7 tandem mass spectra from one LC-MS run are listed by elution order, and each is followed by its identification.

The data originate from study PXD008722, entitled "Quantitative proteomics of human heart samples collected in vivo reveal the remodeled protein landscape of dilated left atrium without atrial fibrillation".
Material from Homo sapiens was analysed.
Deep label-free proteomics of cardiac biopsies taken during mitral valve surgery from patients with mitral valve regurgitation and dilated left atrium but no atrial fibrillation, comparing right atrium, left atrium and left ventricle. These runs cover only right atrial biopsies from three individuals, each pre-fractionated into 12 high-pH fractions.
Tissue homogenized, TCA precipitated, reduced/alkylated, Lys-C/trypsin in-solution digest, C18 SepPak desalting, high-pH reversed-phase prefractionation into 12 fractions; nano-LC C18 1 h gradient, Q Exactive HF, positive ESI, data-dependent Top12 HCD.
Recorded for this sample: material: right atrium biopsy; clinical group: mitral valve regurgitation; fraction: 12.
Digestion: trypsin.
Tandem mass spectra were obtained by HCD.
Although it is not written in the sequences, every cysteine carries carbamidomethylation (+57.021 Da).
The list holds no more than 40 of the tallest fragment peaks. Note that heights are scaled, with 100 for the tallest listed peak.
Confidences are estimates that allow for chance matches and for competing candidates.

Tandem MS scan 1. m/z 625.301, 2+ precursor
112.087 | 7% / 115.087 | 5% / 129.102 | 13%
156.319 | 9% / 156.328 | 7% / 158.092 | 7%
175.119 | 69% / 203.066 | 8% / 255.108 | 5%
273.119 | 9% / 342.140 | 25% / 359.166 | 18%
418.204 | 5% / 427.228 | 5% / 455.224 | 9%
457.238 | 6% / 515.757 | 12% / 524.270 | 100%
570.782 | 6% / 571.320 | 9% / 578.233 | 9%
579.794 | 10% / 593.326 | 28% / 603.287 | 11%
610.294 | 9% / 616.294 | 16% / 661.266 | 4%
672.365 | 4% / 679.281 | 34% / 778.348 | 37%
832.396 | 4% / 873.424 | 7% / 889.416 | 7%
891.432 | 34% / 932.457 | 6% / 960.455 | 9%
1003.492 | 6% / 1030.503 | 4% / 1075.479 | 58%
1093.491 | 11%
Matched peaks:
| m/z | ion |
|---|---|
| 175.119 | y1 |
| 418.204 | y4 |
| 578.233 | y5 |
| 679.281 | y6 |
| 778.348 | y7 |
| 891.432 | y8 |
| 524.270 | y9^2 |
| 203.066 | b2 |
| 359.166 | b3 |
| 571.320 | b5 |
| 672.365 | b6 |
| 832.396 | b7 |
| 889.416 | b8 |
| 960.455 | b9 |
| 1075.479 | b10 |
| 158.092 | y1-NH3 |
| 273.119 | y2-NH3 |
| 661.266 | y6-H2O |
| 873.424 | y8-H2O |
| 1030.503 | y9-NH3 |
| 515.757 | y9-NH3^2 |
| 342.140 | b3-NH3 |
| 455.224 | b4-NH3 |
| 932.457 | a9 |
| 616.294 | parent-H2O^2 |
| 112.087 | imm R-NH3 |
Possible sequences:
1. SDRIVTCGADR - 0.99
PTMs: only the fixed ones
Elemental formula: C48H84N18O19S

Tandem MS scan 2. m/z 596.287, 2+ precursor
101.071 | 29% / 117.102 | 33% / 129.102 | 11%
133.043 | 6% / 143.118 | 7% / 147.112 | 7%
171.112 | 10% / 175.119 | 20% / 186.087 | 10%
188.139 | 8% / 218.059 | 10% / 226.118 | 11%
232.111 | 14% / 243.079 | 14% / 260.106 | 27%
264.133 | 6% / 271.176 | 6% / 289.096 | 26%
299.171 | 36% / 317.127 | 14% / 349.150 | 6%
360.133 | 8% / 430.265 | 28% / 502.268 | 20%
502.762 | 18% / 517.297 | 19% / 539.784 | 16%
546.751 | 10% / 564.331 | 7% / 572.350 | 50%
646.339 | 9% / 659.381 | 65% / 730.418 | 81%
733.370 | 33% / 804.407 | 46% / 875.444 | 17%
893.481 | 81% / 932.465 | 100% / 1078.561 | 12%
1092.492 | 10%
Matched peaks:
| m/z | ion |
|---|---|
| 147.112 | y1 |
| 430.265 | y4 |
| 517.297 | y5 |
| 646.339 | y6 |
| 733.370 | y7 |
| 804.407 | y8 |
| 875.444 | y9 |
| 932.465 | y10 |
| 1092.492 | y11 |
| 546.751 | y11^2 |
| 260.106 | b2 |
| 317.127 | b3 |
| 129.102 | y1-H2O |
| 232.111 | a2 |
| 289.096 | internal CGA |
| 360.133 | internal CGAA |
| 133.043 | imm C(cam) |
Possible sequences:
1. VCGAASESPSVK - 0.99
PTMs: only the fixed ones
Elemental formula: C48H82N14O19S
Likely also present: LGQYASPTAKR [z=2] - b2 171.112, y1 175.119, b3 299.171, y5 572.350, y6 659.381, y7 730.418, y8 893.481, y10 1078.561

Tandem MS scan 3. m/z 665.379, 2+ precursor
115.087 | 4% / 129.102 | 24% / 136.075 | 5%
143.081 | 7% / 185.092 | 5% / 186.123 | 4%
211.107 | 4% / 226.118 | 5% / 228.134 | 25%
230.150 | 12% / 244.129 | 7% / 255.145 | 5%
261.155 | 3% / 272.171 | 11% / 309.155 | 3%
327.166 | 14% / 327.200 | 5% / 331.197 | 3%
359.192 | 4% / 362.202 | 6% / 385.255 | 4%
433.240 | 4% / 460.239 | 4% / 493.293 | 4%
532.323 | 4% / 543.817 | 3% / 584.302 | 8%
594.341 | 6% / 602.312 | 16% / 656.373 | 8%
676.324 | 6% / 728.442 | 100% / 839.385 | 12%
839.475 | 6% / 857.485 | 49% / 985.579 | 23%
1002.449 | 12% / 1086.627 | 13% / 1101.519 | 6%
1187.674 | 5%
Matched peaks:
| m/z | ion |
|---|---|
| 272.171 | y2 |
| 385.255 | y3 |
| 532.323 | y4 |
| 728.442 | y6 |
| 857.485 | y7 |
| 985.579 | y8 |
| 493.293 | y8^2 |
| 1086.627 | y9 |
| 543.817 | y9^2 |
| 1187.674 | y10 |
| 594.341 | y10^2 |
| 143.081 | b2 |
| 244.129 | b3 |
| 602.312 | b6 |
| 255.145 | y2-NH3 |
| 839.475 | y7-H2O |
| 226.118 | b3-H2O |
| 327.166 | b4-H2O |
| 584.302 | b6-H2O |
| 115.087 | a2 |
| 656.373 | parent-H2O^2 |
| 230.150 | internal TK |
| 331.197 | internal TTK |
| 359.192 | internal TKE |
| 460.239 | internal TTKE |
Possible sequences:
1. AATTKEPVFIPR - 0.90
PTMs: none
Elemental formula: C61H100N16O17
Likely also present: INVYYNEATGGK [z=2] - b2 228.134, y3 261.155, b3 327.200, y4 362.202, y5 433.240, y7 676.324, y8 839.385, y9 1002.449, y10 1101.519

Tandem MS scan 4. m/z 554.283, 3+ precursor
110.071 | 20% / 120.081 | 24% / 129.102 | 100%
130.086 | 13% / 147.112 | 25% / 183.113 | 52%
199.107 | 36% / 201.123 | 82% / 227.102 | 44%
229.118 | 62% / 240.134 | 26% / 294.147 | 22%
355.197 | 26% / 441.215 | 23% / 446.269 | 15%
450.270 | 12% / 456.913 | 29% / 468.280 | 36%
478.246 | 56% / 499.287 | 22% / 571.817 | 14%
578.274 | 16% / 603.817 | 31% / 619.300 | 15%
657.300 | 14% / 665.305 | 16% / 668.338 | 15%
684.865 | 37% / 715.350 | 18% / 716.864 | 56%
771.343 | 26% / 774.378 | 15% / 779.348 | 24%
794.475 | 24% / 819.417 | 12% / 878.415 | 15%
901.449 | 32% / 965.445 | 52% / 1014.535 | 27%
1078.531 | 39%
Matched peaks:
| m/z | ion |
|---|---|
| 147.112 | y1 |
| 294.147 | y2 |
| 441.215 | y3 |
| 578.274 | y4 |
| 665.305 | y5 |
| 779.348 | y6 |
| 878.415 | y7 |
| 965.445 | y8 |
| 1078.531 | y9 |
| 603.817 | y10^2 |
| 668.338 | y11^2 |
| 716.864 | y12^2 |
| 478.246 | y12^3 |
| 774.378 | y13^2 |
| 229.118 | b2 |
| 129.102 | y1-H2O |
| 130.086 | y1-NH3 |
| 715.350 | y6-CH4SO |
| 901.449 | y8-CH4SO |
| 1014.535 | y9-CH4SO |
| 571.817 | y10-CH4SO^2 |
| 684.865 | y12-CH4SO^2 |
| 201.123 | a2 |
| 199.107 | internal PE-CO |
| 227.102 | internal PE |
| 355.197 | internal PEK |
| 468.280 | internal PEKL |
| 110.071 | imm H |
| 120.081 | imm F |
Possible sequences:
1. IDPEKLSVNSHFM[Oxidation]K - 0.99
PTMs: oxidation on M13
Elemental formula: C73H117N19O23S

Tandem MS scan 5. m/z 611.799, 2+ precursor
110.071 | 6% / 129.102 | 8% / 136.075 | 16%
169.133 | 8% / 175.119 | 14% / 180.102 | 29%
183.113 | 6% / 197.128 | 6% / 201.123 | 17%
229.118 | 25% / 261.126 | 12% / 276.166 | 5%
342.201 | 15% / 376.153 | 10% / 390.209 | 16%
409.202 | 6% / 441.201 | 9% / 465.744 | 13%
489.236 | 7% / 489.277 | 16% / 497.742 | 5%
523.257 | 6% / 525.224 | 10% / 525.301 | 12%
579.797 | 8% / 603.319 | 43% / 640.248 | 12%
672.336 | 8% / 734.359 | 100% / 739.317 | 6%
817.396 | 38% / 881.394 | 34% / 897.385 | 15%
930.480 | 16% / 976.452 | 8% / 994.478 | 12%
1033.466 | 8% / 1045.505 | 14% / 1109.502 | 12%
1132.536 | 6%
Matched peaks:
| m/z | ion |
|---|---|
| 175.119 | y1 |
| 276.166 | y2 |
| 390.209 | y3 |
| 489.277 | y4 |
| 603.319 | y5 |
| 734.359 | y6 |
| 881.394 | y7 |
| 441.201 | y7^2 |
| 994.478 | y8 |
| 497.742 | y8^2 |
| 1109.502 | y9 |
| 229.118 | b2 |
| 342.201 | b3 |
| 489.236 | b4 |
| 817.396 | y7-CH4SO |
| 409.202 | y7-CH4SO^2 |
| 930.480 | y8-CH4SO |
| 465.744 | y8-CH4SO^2 |
| 1045.505 | y9-CH4SO |
| 201.123 | a2 |
| 579.797 | parent-CH4SO^2 |
| 261.126 | internal LM[Oxidation] |
| 376.153 | internal DLM[Oxidation] |
Possible sequences:
1. LDLM[Oxidation]MNVNTR - 0.99
PTMs: oxidation on M4
Elemental formula: C49H87N15O17S2

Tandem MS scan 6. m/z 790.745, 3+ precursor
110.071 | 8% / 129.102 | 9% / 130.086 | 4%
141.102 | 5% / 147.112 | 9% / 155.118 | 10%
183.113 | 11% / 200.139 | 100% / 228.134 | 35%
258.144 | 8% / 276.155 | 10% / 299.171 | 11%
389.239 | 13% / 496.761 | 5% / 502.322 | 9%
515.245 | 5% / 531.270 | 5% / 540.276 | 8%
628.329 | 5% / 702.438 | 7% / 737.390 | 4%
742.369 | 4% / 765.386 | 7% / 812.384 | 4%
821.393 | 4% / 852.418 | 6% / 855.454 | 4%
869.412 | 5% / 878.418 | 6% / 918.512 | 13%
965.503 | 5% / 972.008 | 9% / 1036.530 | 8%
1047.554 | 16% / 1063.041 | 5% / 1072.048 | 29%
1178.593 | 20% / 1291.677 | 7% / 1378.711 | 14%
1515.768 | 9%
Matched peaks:
| m/z | ion |
|---|---|
| 147.112 | y1 |
| 276.155 | y2 |
| 389.239 | y3 |
| 502.322 | y4 |
| 702.438 | y6 |
| 918.512 | y8 |
| 1047.554 | y9 |
| 1178.593 | y10 |
| 1291.677 | y11 |
| 1378.711 | y12 |
| 1515.768 | y13 |
| 972.008 | y17^2 |
| 1036.530 | y18^2 |
| 1072.048 | y19^2 |
| 228.134 | b2 |
| 299.171 | b3 |
| 742.369 | b7 |
| 855.454 | b8 |
| 496.761 | b9^2 |
| 540.276 | b10^2 |
| 878.418 | b16^2 |
| 129.102 | y1-H2O |
| 130.086 | y1-NH3 |
| 258.144 | y2-H2O |
| 1063.041 | y19-H2O^2 |
| 531.270 | b10-H2O^2 |
| 869.412 | b16-H2O^2 |
| 200.139 | a2 |
| 110.071 | imm H |
Possible sequences:
1. NIAEGKEIHSLMESESLLLEK - 0.99
PTMs: none
Elemental formula: C102H172N26O36S

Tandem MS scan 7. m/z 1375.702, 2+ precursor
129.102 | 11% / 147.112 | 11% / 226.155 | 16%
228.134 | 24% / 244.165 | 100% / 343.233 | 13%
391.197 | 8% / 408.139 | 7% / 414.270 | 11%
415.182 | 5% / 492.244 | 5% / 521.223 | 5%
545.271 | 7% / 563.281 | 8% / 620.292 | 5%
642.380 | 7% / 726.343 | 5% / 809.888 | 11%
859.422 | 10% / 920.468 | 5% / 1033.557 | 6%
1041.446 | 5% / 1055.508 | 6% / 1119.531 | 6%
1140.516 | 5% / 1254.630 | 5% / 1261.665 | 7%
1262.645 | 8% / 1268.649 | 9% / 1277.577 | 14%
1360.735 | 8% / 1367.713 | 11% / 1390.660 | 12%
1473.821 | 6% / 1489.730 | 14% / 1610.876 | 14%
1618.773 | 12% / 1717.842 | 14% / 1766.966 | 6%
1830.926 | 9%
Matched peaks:
| m/z | ion |
|---|---|
| 147.112 | y1 |
| 244.165 | y2 |
| 343.233 | y3 |
| 414.270 | y4 |
| 642.380 | y6 |
| 920.468 | y8 |
| 1033.557 | y9 |
| 1261.665 | y11 |
| 1360.735 | y12 |
| 1473.821 | y13 |
| 1610.876 | y14 |
| 1766.966 | y16 |
| 228.134 | b2 |
| 391.197 | b3 |
| 492.244 | b4 |
| 563.281 | b5 |
| 726.343 | b6 |
| 1041.446 | b9 |
| 1140.516 | b10 |
| 1277.577 | b11 |
| 1390.660 | b12 |
| 1489.730 | b13 |
| 1618.773 | b14 |
| 809.888 | b14^2 |
| 1717.842 | b15 |
| 859.422 | b15^2 |
| 1830.926 | b16 |
| 1119.531 | b19^2 |
| 129.102 | y1-H2O |
| 226.155 | y2-H2O |
| 545.271 | b5-H2O |
| 408.139 | internal YDE |
| 415.182 | internal EEGV |
| 521.223 | internal LYDE |
Possible sequences:
1. VQYTAYEEGVHLVEVLYDEVAVPK - 0.99
PTMs: none
Elemental formula: C127H192N28O40